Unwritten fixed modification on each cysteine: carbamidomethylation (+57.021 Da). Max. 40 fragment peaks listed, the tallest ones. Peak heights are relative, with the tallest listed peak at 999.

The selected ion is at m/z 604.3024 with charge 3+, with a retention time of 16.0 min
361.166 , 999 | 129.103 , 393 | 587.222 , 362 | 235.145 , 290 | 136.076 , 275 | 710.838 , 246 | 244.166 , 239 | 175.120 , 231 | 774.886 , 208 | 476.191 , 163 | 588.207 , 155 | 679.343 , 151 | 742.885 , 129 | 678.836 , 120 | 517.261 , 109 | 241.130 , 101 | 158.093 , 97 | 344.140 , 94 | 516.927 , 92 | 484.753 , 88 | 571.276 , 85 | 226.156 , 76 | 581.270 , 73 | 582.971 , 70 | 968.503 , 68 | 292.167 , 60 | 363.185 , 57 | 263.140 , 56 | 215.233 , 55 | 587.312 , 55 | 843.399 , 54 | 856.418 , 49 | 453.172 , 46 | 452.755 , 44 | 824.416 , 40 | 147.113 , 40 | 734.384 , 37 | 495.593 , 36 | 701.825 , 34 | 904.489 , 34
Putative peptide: VYKGEEHPHM[Oxidation]SQKPK 0.99
Modified residues: oxidation on M10; Chemical formula: C79H123N23O24S; Calculated monoisotopic mass: 1809.8832 Da; Error: +1.2 ppm; Bonds covered: 7 of 14; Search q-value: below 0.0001; Protein's organism: Ectocarpus siliculosus; Neutral mass: 1809.885 Da
Peak annotations:
mz,ion
129.103,y1-H2O
136.076,immonium Y
147.113,y1
226.156,y2-H2O
235.145,a2
244.166,y2
263.140,b2
452.755,y8-CH4SO^2
453.172,GEEH internal
484.753,y8^2
516.927,y13^3
517.261,y13^3 13C
582.971,precursor-CH4SO^3
678.836,y12-CH4SO^2
679.343,y12-CH4SO^2 13C
710.838,y12^2
734.384,y6
742.885,y13-CH4SO^2
774.886,y13^2
824.416,y14-CH4SO^2
843.399,b7
856.418,y14^2
968.503,y8

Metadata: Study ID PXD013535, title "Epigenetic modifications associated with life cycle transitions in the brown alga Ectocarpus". Sample from Ectocarpus siliculosus. The sample: strain: Ec32; material: histones from isolated nuclei; extract: acid-extracted histones, SDS-PAGE gel band, protease digest. The enzyme used for digestion was trypsin. Fragmentation by HCD; spectra measured on Q Exactive HF-X.